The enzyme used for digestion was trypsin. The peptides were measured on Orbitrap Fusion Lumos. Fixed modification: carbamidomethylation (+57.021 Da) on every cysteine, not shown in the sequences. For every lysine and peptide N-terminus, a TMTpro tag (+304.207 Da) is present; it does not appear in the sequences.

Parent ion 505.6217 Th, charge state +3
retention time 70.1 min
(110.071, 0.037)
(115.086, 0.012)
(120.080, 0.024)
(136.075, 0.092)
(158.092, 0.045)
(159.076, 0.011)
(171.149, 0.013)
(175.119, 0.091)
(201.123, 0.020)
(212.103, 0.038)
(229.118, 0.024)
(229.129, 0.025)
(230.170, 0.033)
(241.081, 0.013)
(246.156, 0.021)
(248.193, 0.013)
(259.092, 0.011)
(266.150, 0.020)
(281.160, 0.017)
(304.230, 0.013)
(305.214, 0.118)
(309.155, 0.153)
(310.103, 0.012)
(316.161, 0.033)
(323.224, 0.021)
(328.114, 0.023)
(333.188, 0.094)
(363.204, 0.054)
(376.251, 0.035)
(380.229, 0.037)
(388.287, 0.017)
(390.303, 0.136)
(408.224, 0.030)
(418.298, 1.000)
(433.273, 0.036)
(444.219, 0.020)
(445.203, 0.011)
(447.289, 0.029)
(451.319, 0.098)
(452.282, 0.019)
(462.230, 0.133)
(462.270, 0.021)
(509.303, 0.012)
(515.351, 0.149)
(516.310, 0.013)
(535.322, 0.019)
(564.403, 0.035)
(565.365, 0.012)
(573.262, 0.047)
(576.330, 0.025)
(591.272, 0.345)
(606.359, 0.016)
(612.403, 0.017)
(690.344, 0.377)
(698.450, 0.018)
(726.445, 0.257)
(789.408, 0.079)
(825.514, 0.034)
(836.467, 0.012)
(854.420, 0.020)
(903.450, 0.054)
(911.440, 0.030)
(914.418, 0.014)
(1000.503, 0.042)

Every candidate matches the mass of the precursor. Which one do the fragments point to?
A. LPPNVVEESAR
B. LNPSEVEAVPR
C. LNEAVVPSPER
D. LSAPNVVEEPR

A, peptide LPPNVVEESAR. Looking at matched b and y ions, we get 14 for A, 2 for B, 2 for C and 2 for D.

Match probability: 0.99
Matched peaks: y(1)-NH3 158.09, SA internal 159.08, y(1) 175.12, VE-CO internal 201.12, PN internal 212.10, VE internal 229.12, y(2)-NH3 229.13, EE-H2O internal 241.08, y(2) 246.16, EE internal 259.09, intact tag 305.21, PPN internal 309.16, y(3)-NH3 316.16, y(3) 333.19, a(1) 390.30, PPNV internal 408.22, b(1) 418.30, y(4)-H2O 444.22, y(4)-NH3 445.20, y(4) 462.23, b(2) 515.35, y(5)-H2O 573.26, y(5) 591.27, b(3) 612.40, y(6) 690.34, a(4) 698.45, b(4) 726.45, y(7) 789.41, b(5) 825.51, y(8) 903.45, y(9) 1000.50